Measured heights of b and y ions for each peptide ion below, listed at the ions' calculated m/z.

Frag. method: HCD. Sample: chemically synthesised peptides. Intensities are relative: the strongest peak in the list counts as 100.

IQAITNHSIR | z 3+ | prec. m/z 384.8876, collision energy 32
727.3846: 100 y6,
512.2939: 47 y4,
375.2350: 44 y3,
626.3369: 40 y5,
364.1959: 33 y6(2+),
175.1190: 27 y1,
840.4686: 22 y7,
256.6506: 19 y4(2+),
242.1499: 15 b2,
420.7379: 13 y7(2+),
456.2565: 13 y8(2+),
313.6721: 12 y5(2+),
288.2030: 9 y2,
313.1870: 7 b3,
911.5057: 6 y8

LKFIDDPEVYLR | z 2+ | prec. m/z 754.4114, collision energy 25
1266.6365: 100 y10,
776.4301: 99 y6,
242.1863: 83 b2,
1006.4840: 50 y8,
389.2547: 42 b3,
697.8694: 41 y11(2+),
732.3926: 41 b6,
1119.5681: 39 y9,
891.4570: 36 y7,
617.3657: 28 b5,
502.3388: 17 b4,
451.2664: 10 y3,
175.1190: 7 y1,
550.3348: 6 y4,
633.8219: 6 y10(2+),
288.2030: 4 y2,
1057.5564: 3 b9,
1333.7039: 3 b11,
958.4880: 2 b8,
1220.6198: 2 b10,
679.3774: 1 y5

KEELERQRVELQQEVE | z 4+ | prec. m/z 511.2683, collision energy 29
148.0604: 100 y1,
599.3148: 96 b14(3+),
556.3005: 72 b13(3+),
898.4685: 57 b14(2+),
513.6144: 47 b12(3+),
769.9179: 44 b12(2+),
833.9472: 35 b13(2+),
247.1288: 15 y2,
470.9282: 12 b11(3+),
705.8886: 8 b11(2+),
632.3376: 7 b15(3+),
649.3466: 3 b10(2+),
433.2335: 2 b10(3+)

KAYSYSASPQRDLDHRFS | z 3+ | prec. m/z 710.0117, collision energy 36
546.2783: 100 y4,
964.9479: 22 y16(2+),
883.4163: 21 y15(2+),
1000.4665: 20 y17(2+),
758.3686: 11 y13(2+),
839.9003: 11 y14(2+),
200.1394: 10 b2,
363.2027: 5 b3,
714.8525: 5 y12(2+),
774.3893: 5 y6,
791.8784: 5 b14(2+),
409.2194: 4 y3,
679.3340: 4 y11(2+),
635.8180: 3 y10(2+),
450.2347: 2 b4,
661.3052: 2 y5,
889.4163: 2 y7

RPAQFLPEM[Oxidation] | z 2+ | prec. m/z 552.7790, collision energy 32
713.4093: 100 b6,
392.1486: 72 y3,
166.0532: 39 y1,
600.3253: 31 b5,
939.5047: 23 b8,
295.0958: 9 y2,
453.2568: 8 b4,
505.2327: 3 y4,
254.1611: 2 b2,
300.6663: 2 b5(2+),
357.2083: 2 b6(2+),
325.1983: 1 b3,
405.7347: 1 b7(2+)

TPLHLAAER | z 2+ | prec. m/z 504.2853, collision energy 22
405.2350: 100 y7(2+),
453.7614: 72 y8(2+),
696.3787: 71 y6,
559.3198: 68 y5,
446.2358: 48 y4,
348.6930: 45 y6(2+),
449.2507: 36 b4,
809.4628: 30 y7,
562.3348: 27 b5,
199.1077: 26 b2,
312.1918: 25 b3,
175.1190: 17 y1,
375.1987: 15 y3,
833.4516: 13 b8,
633.3719: 9 b6,
304.1616: 3 y2,
704.4090: 3 b7